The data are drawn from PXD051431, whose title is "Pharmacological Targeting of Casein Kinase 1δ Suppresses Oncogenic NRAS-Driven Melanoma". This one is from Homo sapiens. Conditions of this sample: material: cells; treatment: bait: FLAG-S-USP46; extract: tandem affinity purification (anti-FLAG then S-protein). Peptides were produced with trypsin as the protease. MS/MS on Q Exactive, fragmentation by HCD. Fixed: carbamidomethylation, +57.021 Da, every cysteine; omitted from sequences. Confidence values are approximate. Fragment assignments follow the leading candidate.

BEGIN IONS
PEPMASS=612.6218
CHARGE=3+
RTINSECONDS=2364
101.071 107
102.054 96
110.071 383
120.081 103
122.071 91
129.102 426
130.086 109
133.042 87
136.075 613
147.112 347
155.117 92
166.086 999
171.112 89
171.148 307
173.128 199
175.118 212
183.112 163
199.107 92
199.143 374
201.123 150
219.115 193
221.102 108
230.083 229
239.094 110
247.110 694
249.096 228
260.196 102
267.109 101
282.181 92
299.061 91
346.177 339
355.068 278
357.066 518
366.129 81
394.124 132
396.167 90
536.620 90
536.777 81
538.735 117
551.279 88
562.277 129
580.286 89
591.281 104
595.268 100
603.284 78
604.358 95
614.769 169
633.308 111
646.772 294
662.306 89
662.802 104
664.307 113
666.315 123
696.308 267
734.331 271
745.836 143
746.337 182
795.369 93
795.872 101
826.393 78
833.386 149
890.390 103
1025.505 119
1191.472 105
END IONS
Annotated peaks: E immonium 102.054; H immonium 110.071; y1-18 129.102; y1-17 130.086; y1 147.112; b2-64 183.112; a2 219.115; b2 247.110; y2 260.196; b3-64 282.181; b3 346.177; y10^2 538.735; y5 551.279; y12-64^2 614.769; y12^2 646.772; b13-18^2 662.802; y13-64^2 664.307; y6 666.315; y13^2 696.308; y14^2 745.836; y14^2 isotope 746.337; y15^2 795.369; y15^2 isotope 795.872; y8 890.390; y11 1191.472
Best hit: VM[Oxidation]VVVTDGESHDGSM[Oxidation]LK
How sure: high, 99%
Modifications: oxidation on M2 and oxidation on M15 | Error: -0.3 ppm | Bonds covered: 11 of 16 | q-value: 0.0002 | Precursor neutral mass: 1834.844 Da | Residues whose order the peaks leave open: V1-M2, G8-E9, S10-H11, G13-M15